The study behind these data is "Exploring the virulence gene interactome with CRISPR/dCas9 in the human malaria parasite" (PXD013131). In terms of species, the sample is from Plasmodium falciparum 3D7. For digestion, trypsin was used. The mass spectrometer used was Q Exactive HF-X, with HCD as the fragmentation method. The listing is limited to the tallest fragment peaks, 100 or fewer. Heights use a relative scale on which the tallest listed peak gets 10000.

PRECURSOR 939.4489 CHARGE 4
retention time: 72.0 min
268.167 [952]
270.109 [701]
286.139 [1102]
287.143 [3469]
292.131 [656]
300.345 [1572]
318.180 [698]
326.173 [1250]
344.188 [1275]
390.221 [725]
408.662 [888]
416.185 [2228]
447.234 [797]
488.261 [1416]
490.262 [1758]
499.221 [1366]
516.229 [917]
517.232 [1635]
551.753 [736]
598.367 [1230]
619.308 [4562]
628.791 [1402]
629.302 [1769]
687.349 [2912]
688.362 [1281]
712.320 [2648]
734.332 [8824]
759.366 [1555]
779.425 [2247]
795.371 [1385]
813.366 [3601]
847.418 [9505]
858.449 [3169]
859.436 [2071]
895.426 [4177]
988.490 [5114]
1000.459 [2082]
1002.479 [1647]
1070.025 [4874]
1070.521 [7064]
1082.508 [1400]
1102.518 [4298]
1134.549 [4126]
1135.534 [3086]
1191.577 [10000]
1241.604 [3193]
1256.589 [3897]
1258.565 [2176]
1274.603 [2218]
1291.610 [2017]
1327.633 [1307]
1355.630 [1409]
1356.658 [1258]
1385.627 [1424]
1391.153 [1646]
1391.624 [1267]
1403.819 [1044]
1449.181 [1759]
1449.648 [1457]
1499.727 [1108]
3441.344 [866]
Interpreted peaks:
287.143,b2+
416.185,b3+
488.261,y8++
490.262,y4+
499.221,b4-H2O+
517.232,b4+
551.753,b9++
619.308,y5+
628.791,b11-H2O++
734.332,y6+
759.366,b6+
847.418,y7+
858.449,b7+
988.490,y16++
1070.025,y17++
1070.521,y17++ iso1
1082.508,b18++
1102.518,b9+
1134.549,y18++
1191.577,y19++
1256.589,b11-H2O+
1274.603,b11+
1291.610,y21++
1355.630,b12-H2O+
1356.658,b12-NH3+
1449.181,y24++
Possible sequences:
1. [Acetyl]-MLETNKVEDATVNEYVERPEEFNKLDESVER - 0.99
Elemental formula: C160H252N42O60S
Explained intensity: 61%
Cleavages seen: 18 of 30
Protein: Inorganic anion exchanger, inorganic anion antiporter (PF3D7_1471200, Q8IKC7)
Position in protein: 1-31
Species: Plasmodium falciparum
Neutral mass: 3753.766 Da